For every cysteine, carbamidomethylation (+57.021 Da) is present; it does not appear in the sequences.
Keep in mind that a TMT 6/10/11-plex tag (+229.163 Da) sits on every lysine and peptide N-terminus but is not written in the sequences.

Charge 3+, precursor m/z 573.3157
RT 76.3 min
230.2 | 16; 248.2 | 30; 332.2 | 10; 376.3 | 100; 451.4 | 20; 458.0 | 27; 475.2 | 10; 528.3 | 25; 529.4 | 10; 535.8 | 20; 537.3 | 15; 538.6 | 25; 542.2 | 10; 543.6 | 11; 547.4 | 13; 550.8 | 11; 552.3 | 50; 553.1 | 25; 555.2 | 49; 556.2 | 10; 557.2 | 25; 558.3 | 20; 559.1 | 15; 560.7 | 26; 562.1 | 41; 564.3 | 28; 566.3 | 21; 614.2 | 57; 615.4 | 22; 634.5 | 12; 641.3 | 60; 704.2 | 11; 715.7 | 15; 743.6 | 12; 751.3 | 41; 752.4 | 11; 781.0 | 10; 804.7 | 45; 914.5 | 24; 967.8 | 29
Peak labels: y5++ 376.3; y3 451.4; y6++ 458.0; b3 528.3; b3 isotope 529.4; y4 614.2; y4 isotope 615.4; b8++ 634.5; b4 641.3; y5 751.3; y5 isotope 752.4; b5 804.7; y6 914.5
First choice: IGQLYYHYYLR (confidence 0.99)
Molecular formula: C81[13C]4H121N18[15N]O19
Error: +3.6 ppm
Explained intensity: 45%
Bonds covered: 6 of 10
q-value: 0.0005
Organism: Homo sapiens

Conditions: Sample: Homo sapiens. Experimental condition: material: cells; health: high grade serous ovarian cancer; extract: acetyl-lysine peptide enrichment (acetylome); multiplexed conditions: cell line pairs (platinum-sensitive and resistant), carboplatin 8 h, 24 h or vehicle, plus bridge channel. Protein digestion was performed with trypsin. The fragmentation method was CID, and the measurements were made on Orbitrap Fusion. Fragment masses are of low resolution, good to about 0.5 m/z.